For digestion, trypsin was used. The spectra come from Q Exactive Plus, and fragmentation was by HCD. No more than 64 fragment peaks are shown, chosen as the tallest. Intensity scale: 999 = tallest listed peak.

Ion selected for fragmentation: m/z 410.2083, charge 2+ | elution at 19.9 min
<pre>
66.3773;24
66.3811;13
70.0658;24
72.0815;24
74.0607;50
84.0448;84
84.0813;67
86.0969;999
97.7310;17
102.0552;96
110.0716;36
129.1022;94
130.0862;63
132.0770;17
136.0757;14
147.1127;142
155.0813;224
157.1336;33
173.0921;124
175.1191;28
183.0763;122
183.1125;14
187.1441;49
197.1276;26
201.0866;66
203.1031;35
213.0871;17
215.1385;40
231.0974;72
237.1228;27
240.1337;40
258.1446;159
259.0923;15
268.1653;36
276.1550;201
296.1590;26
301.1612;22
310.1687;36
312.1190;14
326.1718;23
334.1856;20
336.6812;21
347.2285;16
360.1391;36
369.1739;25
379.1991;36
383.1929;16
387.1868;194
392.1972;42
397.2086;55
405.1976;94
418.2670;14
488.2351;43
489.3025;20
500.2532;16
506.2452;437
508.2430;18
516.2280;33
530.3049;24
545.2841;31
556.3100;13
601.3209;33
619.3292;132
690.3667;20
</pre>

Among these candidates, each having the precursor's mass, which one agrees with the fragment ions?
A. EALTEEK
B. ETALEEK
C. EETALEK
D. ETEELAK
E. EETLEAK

A, peptide EALTEEK. Tally of matched b and y ions: 8 for A, 5 for B, 5 for C, 4 for D and 4 for E.

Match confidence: 0.99
Peaks accounted for: 147.11 (y1), 276.16 (y2), 405.20 (y3), 506.25 (y4), 619.33 (y5), 310.17 (y5++), 690.37 (y6), 201.09 (b2), 129.10 (y1-H2O), 130.09 (y1-NH3), 258.14 (y2-H2O), 387.19 (y3-H2O), 488.24 (y4-H2O), 601.32 (y5-H2O), 301.16 (y5-H2O++), 336.68 (y6-H2O++), 183.08 (b2-H2O), 296.16 (b3-H2O), 397.21 (b4-H2O), 102.06 (a1), 173.09 (a2), 187.14 (int. LT-CO), 197.13 (int. LT-H2O), 203.10 (int. TE-CO), 213.09 (int. TE-H2O), 215.14 (int. LT), 231.10 (int. TE), 259.09 (int. EE), 360.14 (int. TEE), 74.06 (imm(T)), 84.04 (imm(E-H2O)), 84.08 (imm(K-NH3)), 86.10 (imm(L/I))